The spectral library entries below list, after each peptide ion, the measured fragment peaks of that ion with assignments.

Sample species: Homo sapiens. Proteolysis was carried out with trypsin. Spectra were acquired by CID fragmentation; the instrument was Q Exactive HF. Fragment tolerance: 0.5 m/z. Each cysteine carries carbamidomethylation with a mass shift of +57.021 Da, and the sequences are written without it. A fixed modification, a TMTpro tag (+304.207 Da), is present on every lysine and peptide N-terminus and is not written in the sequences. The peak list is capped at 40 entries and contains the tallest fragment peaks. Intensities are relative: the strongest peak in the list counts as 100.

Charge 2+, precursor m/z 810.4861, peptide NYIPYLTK
321.2 (7)
419.2 (9) "b1"
451.3 (10) "y1"
483.3 (26)
527.0 (5)
552.4 (10) "y2"
582.4 (32) "b2"
583.4 (15) "b2 iso1"
611.8 (6)
624.9 (8)
633.9 (15)
665.4 (9) "y3"
666.5 (6)
667.4 (10) "a3"
675.6 (15)
684.5 (15)
695.4 (76) "b3"
696.5 (14) "b3 iso1"
709.9 (9)
719.1 (16)
728.0 (18)
736.8 (6)
774.4 (5) "b4-H2O"
778.5 (5)
792.5 (40) "b4"
801.6 (24) "precursor-H2O++"
925.5 (100) "y5"
926.5 (18) "y5 iso1"
965.6 (7)
1038.6 (10) "y6"
1068.6 (6) "b6"
1088.9 (6)
1089.6 (8)
1459.8 (14)
1460.8 (9)
1461.9 (10)
1462.8 (21)
1463.8 (13)
1464.8 (16)
1465.7 (7)
How sure: very high

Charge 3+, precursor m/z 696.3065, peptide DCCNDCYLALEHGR
369.2 (22) "y3"
374.2 (10)
420.2 (11) "b1"
485.3 (29) "b5++"
494.0 (11)
498.2 (26) "y4"
560.0 (12) "y9++"
565.4 (14) "b6++"
580.2 (13) "b2"
601.4 (31)
609.7 (51)
611.3 (33) "y5"
612.4 (14) "y5 iso1"
660.4 (10)
661.6 (15)
663.6 (10)
664.7 (54)
666.5 (10)
678.4 (47)
679.5 (15)
682.3 (55) "y6"
683.4 (27) "y6 iso1"
684.5 (10)
687.6 (24)
703.6 (10) "b8++"
713.4 (100)
740.3 (10) "b3"
795.4 (31) "y7 or b10++"
796.5 (18)
869.4 (15)
870.5 (17)
928.6 (10) "b12++"
958.5 (16) "y8"
964.1 (10)
965.5 (19)
966.6 (13)
969.3 (20) "b5"
970.3 (12) "b5 iso1"
1038.4 (20)
1129.4 (11) "b6"
How sure: very high

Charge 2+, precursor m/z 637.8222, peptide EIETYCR
303.1 (9)
318.2 (14) "y2-NH3"
320.2 (17)
434.3 (30) "b1"
446.4 (12)
481.1 (7) "y3-NH3"
547.3 (12) "b2"
592.4 (20)
599.3 (54) "y4"
600.3 (12) "y4 iso1"
602.3 (17)
603.0 (10)
606.0 (14)
616.2 (31)
617.0 (15)
620.2 (19)
622.9 (8)
629.0 (43) "precursor-H2O++"
630.0 (6)
631.8 (6)
676.4 (51) "b3"
677.3 (8) "b3 iso1"
728.3 (8) "y5"
759.4 (8) "b4-H2O"
772.9 (12)
777.5 (15) "b4"
804.9 (20)
841.4 (34) "y6"
877.4 (7)
940.5 (21) "b5"
1042.5 (11)
1045.5 (12)
1100.5 (17) "b6"
1113.5 (91)
1114.5 (50)
1115.5 (13)
1118.5 (61)
1119.5 (100)
1120.6 (33)
1141.5 (6)
How sure: very high

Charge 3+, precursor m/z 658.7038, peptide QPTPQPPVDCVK
321.2 (2)
355.8 (2)
419.6 (3)
428.9 (3)
433.3 (5)
451.3 (20) "y1"
452.3 (3) "y1 iso1"
550.5 (8) "y2"
551.3 (3) "y2 iso1"
559.9 (100) "y7++"
575.5 (5) "b8++"
623.6 (4)
626.6 (5)
631.3 (18) "b3"
632.4 (8) "b3 iso1"
633.3 (2)
636.6 (2)
637.4 (2)
640.4 (6)
641.4 (4)
642.4 (2)
646.4 (3)
647.1 (2)
649.6 (9)
650.3 (3)
672.5 (19) "y9++"
708.0 (2)
710.4 (4)
712.7 (4)
717.1 (9)
762.5 (6)
771.5 (5) "y11++"
825.4 (5) "y4"
838.5 (6) "b5-H2O"
855.5 (2)
856.4 (44) "b5"
857.4 (15) "b5 iso1"
908.8 (2)
1118.6 (5) "y7"
1161.6 (3)
How sure: very high